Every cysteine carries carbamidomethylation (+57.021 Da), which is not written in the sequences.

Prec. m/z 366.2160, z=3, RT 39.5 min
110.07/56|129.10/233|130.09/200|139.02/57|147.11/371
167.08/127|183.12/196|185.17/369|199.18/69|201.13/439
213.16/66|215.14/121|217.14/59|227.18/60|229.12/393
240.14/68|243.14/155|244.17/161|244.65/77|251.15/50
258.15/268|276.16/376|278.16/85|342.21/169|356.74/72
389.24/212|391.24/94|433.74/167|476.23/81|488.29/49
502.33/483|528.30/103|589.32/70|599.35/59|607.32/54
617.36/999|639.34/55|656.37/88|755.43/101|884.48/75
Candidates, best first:
#1 VIEVQHLMK (99%)
Chemical formula: C49H85N13O13S; Calculated mass: 1095.6111 Da; Precursor mass error: +13.8 ppm; Explained intensity: 32%; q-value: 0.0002; Source protein: Amino acid ABC transporter ATP-binding protein (RAK27_03910, A0AAW9JZP8); Species: Carnobacterium maltaromaticum; Observed mass: 1095.626 Da
Peaks accounted for:
110.07	imm. H
129.10	y1-18
130.09	y1-17
147.11	y1
185.17	a2
213.16	b2
278.16	y2
342.21	b3
391.24	y3
433.74	y7-18(2+)
528.30	y4
639.34	y5-17
656.37	y5
755.43	y6
884.48	y7

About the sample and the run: Digestion was done with trypsin. Instrument and fragmentation method: Q Exactive HF-X, HCD.